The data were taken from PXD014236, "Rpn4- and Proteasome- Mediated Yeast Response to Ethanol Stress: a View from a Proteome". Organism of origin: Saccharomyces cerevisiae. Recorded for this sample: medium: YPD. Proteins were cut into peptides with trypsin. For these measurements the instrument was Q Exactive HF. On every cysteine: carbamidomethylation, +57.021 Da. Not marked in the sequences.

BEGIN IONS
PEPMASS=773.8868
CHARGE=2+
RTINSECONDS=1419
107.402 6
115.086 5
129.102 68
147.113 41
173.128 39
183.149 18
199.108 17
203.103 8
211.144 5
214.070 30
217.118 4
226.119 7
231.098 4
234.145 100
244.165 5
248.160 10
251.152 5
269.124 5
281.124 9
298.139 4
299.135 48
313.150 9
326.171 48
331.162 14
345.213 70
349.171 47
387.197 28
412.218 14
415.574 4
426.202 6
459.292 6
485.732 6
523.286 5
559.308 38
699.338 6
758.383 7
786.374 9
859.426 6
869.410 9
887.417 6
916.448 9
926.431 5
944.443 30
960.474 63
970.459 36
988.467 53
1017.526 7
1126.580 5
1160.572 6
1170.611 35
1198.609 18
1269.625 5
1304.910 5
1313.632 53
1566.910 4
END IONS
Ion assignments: 147.113 -> y1 | 234.145 -> y2 | 349.171 -> y3 | 559.308 -> y5 | 1160.572 -> y11 | 231.098 -> b2 | 387.197 -> b3 | 699.338 -> b6 | 786.374 -> b7 | 887.417 -> b8 | 988.467 -> b9 | 1198.609 -> b11 | 1313.632 -> b12 | 129.102 -> y1-H2O | 217.118 -> y2-NH3 | 331.162 -> y3-H2O | 869.410 -> b8-H2O | 970.459 -> b9-H2O | 485.732 -> b9-H2O²⁺ | 203.103 -> a2 | 758.383 -> a7 | 859.426 -> a8 | 960.474 -> a9 | 1170.611 -> a11 | 183.149 -> int(PI-CO) | 199.108 -> int(TP) | 211.144 -> int(PI) | 226.119 -> int(PQ) | 313.150 -> int(PQS) | 326.171 -> int(PID)
Peptide: TERPQSSTTPIDSK
Confidence in the match: secure, 99%
PTMs: none; Elemental formula: C63H107N19O26; Bonds covered: 9 of 13; Species: Saccharomyces cerevisiae; Precursor neutral mass: 1545.759 Da; Residues the ladder does not order: T1-E2, P4-S6, P10-I11